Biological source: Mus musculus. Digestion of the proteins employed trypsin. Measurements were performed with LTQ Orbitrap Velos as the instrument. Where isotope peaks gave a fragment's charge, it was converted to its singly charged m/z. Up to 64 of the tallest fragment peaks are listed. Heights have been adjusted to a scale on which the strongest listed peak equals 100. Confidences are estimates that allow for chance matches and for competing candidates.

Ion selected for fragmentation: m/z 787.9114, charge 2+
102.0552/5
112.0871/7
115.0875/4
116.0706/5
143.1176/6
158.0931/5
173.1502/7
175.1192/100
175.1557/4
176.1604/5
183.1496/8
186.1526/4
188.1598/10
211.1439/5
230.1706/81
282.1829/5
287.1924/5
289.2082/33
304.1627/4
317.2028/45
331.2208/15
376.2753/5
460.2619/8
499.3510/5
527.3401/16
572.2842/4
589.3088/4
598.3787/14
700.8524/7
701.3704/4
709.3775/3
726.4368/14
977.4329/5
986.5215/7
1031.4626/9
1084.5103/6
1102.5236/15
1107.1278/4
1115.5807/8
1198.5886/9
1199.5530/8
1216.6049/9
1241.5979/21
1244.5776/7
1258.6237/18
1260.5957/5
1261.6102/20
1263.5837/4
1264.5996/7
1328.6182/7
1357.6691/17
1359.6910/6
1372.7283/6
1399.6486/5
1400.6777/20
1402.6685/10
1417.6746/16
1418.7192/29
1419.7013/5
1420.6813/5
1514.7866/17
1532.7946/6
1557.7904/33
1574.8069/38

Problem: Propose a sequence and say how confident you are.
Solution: (tmt)-SPLAQMEEERR (0.99)

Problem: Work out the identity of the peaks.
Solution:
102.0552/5 [Imm-E]
112.0871/7 [Imm-R-NH3]
115.0875/4 [?]
116.0706/5 [?]
143.1176/6 [?]
158.0931/5 [y1-NH3]
173.1502/7 [?]
175.1192/100 [y1]
175.1557/4 [?]
176.1604/5 [?]
183.1496/8 [int. PL-CO]
186.1526/4 [?]
188.1598/10 [?]
211.1439/5 [int. PL]
230.1706/81 [cleaved tag]
282.1829/5 [int. PLA]
287.1924/5 [?]
289.2082/33 [a1]
304.1627/4 [?]
317.2028/45 [b1]
331.2208/15 [y2]
376.2753/5 [?]
460.2619/8 [y3]
499.3510/5 [a3]
527.3401/16 [b3]
572.2842/4 [y4-NH3]
589.3088/4 [y4]
598.3787/14 [b4]
700.8524/7 [b10++]
701.3704/4 [?]
709.3775/3 [?]
726.4368/14 [b5]
977.4329/5 [?]
986.5215/7 [b7]
1031.4626/9 [y8-NH3]
1084.5103/6 [?]
1102.5236/15 [?]
1107.1278/4 [?]
1115.5807/8 [?]
1198.5886/9 [?]
1199.5530/8 [?]
1216.6049/9 [?]
1241.5979/21 [y10-NH3]
1244.5776/7 [?]
1258.6237/18 [y10]
1260.5957/5 [?]
1261.6102/20 [?]
1263.5837/4 [?]
1264.5996/7 [?]
1328.6182/7 [?]
1357.6691/17 [?]
1359.6910/6 [?]
1372.7283/6 [?]
1399.6486/5 [?]
1400.6777/20 [?]
1402.6685/10 [?]
1417.6746/16 [?]
1418.7192/29 [?]
1419.7013/5 [?]
1420.6813/5 [?]
1514.7866/17 [?]
1532.7946/6 [?]
1557.7904/33 [?]
1574.8069/38 [?]

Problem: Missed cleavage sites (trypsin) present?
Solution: 1 skipped, after R10.

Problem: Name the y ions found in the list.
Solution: y1, y2, y3, y4 and y10.

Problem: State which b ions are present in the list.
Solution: b1, b3, b4, b5, b7 and b10.

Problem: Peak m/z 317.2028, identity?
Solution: m/z 317.2028 represents b1, namely the first residue (S), charge 1+.